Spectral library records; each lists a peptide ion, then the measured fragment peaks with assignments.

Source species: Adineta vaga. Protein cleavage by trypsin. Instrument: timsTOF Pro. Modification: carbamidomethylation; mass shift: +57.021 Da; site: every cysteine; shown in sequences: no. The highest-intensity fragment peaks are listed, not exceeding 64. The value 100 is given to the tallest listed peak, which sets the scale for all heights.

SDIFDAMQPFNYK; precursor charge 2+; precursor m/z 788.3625
691.33,100
668.34,93 y5
804.41,92
1035.01,79
999.49,66
917.49,55
868.94,54
590.28,52
942.47,45
990.54,40
991.52,33
1113.51,27 y9
614.29,26
650.29,25
833.42,23
404.21,23
615.29,22
712.36,21
998.48,21 y8
468.22,20
519.24,20
927.44,19 y7
747.45,18
300.16,17
779.38,16 y6-17
676.81,16
928.43,15
587.27,15
1260.57,15 y10
467.23,15
600.38,14
353.18,14
721.32,14
1131.59,14
796.40,14 y6
630.35,13
750.34,13
403.19,13
649.28,13 b6
254.15,13
316.15,13 b3
875.51,12
1026.50,12
282.14,12
487.30,12
1120.07,12
371.19,12
778.39,11
440.22,11
800.37,11
422.20,11
631.29,11
1260.67,11
711.88,11
712.85,11
1040.50,11
780.89,10
930.45,10
578.25,10 b5
780.33,10 b7
1089.61,10
929.42,9
632.31,9
868.39,9
ID confidence: firm

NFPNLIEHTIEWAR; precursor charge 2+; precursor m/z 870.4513
740.39,100 y12^2 isotope
739.89,100 y12^2
872.49,38
1041.51,25 y8
758.40,21
912.47,21 y7
1015.54,19
862.44,18 parent-17^2 isotope
813.93,18 y13^2 isotope
813.43,15 y13^2
861.94,14 parent-17^2
1154.60,13 y9
775.41,11 y6
432.24,11 y3
814.95,11
844.45,11
957.54,10
586.30,9 b5
558.30,9
872.45,9
674.36,8 y5
1083.59,8
818.42,8
1143.64,8
730.89,7 y12-18^2
599.34,7
508.28,7
561.28,7 y4
567.32,7 internal PNLIE
1479.78,7 y12 isotope
965.48,7 b8
1478.78,7 y12
438.27,6 internal PNLI
699.39,6 b6
785.43,6
325.19,5 internal PNL
600.39,5
731.87,5 y12-17^2 isotope
654.36,5
570.31,5
716.41,5
861.44,5 parent-18^2
234.13,5 a2
898.52,5
359.17,4 b3
500.27,4
691.37,4 y11^2
1016.53,4
444.26,4
731.37,4 y12-17^2
1017.55,4
682.35,4 b6-17
705.37,3
1056.60,3
499.27,3
541.28,3
959.54,3
1382.72,3 y11 isotope
1381.72,3 y11
674.34,3
785.45,3
570.28,3
715.41,3
1309.67,3
ID confidence: firm